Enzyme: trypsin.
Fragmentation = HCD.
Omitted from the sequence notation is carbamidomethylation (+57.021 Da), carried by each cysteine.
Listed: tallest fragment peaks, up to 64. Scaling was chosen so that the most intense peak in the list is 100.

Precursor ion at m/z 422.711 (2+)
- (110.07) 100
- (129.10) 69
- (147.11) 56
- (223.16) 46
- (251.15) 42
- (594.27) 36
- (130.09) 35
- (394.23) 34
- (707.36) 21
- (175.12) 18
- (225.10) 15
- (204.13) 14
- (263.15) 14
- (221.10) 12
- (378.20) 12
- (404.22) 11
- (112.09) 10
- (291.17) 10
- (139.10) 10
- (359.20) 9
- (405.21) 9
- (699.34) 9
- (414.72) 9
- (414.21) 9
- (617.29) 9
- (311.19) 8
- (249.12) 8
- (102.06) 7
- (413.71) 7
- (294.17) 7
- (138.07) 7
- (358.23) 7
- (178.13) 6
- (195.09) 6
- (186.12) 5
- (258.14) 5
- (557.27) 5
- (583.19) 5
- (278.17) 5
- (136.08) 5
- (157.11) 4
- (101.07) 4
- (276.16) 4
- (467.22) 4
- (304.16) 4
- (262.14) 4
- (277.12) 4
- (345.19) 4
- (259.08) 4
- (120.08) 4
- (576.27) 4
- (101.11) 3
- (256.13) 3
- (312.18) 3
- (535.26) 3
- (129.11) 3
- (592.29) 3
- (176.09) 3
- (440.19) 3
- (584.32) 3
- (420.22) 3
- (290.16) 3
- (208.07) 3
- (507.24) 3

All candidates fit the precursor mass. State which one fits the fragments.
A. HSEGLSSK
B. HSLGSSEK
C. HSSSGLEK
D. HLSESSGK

D

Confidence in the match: 99%
Ion assignments:
101.11,imm. K
102.06,imm. E
110.07,imm. H
129.10,y1-H2O
130.09,y1-NH3
147.11,y1
186.12,y2-H2O
204.13,y2
223.16,a2
251.15,b2
291.17,y3
378.20,y4
413.71,precursor-H2O++
467.22,b4
507.24,y5
576.27,y6-H2O
594.27,y6
707.36,y7